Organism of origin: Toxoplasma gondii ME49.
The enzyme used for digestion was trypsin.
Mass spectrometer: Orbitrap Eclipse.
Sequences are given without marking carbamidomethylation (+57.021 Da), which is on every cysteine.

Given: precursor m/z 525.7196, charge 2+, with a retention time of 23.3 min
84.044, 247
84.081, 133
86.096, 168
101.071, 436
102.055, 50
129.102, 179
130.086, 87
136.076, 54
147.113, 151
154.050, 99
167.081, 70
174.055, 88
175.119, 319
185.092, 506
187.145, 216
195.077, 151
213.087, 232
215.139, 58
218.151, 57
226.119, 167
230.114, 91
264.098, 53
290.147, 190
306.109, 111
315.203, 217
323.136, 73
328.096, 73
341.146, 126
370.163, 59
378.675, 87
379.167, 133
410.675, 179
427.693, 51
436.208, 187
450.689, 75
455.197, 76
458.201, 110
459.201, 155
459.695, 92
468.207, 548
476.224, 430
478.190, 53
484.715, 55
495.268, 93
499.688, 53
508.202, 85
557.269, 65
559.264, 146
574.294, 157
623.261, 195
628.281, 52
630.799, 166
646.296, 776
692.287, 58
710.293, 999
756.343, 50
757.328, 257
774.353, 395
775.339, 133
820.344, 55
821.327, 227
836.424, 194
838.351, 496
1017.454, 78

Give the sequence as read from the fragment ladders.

Precursor m/z 525.7196, charge 2+, neutral mass 1049.425 Da.

y ladder (C-terminus first), start = water + proton (19.018):
y1 175.119: +156.101 = R
y2 290.147: +115.028 = D
y3 476.224: +186.077 = W
y4 623.261: +147.037 = M(+15.99)
y5 710.293: +87.032 = S
y6 838.351: +128.058 = Q
From: last y ion; to: whole peptide (MH+); difference: 212.08 = a gap that fits D + P (order open)

For the b series, read from the N-terminus and start from a proton (1.007):
b2 213.087: +212.080 = a gap that fits D + P (order open)
b3 341.146: +128.059 = Q

Sequence with mass gaps: (212.080 Da)QSM(+15.99)WDR.

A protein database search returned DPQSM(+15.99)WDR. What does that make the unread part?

DP weighs 212.080, for the gap of 212.080.
Its calculated mass is 1049.424 Da, and the precursor gives 1049.425.

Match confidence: 99%
Peak annotations:
175.119,y1
290.147,y2
476.224,y3
623.261,y4
710.293,y5
838.351,y6
468.207,y7++
213.087,b2
341.146,b3
459.201,y3-NH3
559.264,y4-CH4SO
646.296,y5-CH4SO
692.287,y5-H2O
774.353,y6-CH4SO
820.344,y6-H2O
821.327,y6-NH3
410.675,y6-H2O++
436.208,y7-CH4SO++
459.695,y7-NH3++
195.077,b2-H2O
323.136,b3-H2O
185.092,a2
226.119,PQ internal
84.044,immonium Q-NH3
101.071,immonium Q